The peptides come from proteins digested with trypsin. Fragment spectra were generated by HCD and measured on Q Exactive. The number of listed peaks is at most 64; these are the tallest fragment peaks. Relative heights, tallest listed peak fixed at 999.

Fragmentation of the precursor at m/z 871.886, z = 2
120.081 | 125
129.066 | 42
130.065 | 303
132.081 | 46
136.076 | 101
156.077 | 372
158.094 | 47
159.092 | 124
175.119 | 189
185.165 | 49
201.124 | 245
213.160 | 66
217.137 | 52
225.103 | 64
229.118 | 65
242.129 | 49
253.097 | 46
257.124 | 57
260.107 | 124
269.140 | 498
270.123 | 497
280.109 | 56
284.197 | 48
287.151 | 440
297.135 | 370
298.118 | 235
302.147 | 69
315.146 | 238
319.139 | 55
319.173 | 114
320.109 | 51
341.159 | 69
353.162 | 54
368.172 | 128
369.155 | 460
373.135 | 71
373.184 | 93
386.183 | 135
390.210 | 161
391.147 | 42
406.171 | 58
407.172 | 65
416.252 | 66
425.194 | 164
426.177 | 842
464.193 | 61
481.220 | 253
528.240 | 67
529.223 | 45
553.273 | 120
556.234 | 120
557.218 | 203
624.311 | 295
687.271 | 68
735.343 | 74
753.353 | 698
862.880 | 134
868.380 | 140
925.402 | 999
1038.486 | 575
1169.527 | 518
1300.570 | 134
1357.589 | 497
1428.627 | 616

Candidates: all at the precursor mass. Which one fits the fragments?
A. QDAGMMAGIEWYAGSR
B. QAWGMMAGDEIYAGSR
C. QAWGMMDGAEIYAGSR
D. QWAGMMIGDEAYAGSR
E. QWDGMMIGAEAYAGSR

The answer is D.

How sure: 0.99
Explained peaks: int. AG 129.066, imm Y 136.076, y(1)-NH3+ 158.094, imm W 159.092, y(1)+ 175.119, int. AGM 260.107, a(2)+ 287.151, b(2)-H2O+ 297.135, b(2)-NH3+ 298.118, y(3)-NH3+ 302.147, b(2)+ 315.146, y(3)+ 319.173, int. GMM 320.109, b(3)-H2O+ 368.172, b(3)-NH3+ 369.155, int. GDEA 373.135, y(4)-NH3+ 373.184, b(3)+ 386.183, y(4)+ 390.210, int. AGMM 391.147, b(4)-H2O+ 425.194, b(4)-NH3+ 426.177, y(5)+ 553.273, b(5)-H2O+ 556.234, b(5)-NH3+ 557.218, y(6)+ 624.311, b(6)-H2O+ 687.271, y(7)-H2O+ 735.343, y(7)+ 753.353, precursor-H2O++ 862.880, y(8)+ 868.380, y(9)+ 925.402, y(10)+ 1038.486, y(11)+ 1169.527, y(12)+ 1300.570, y(13)+ 1357.589, y(14)+ 1428.627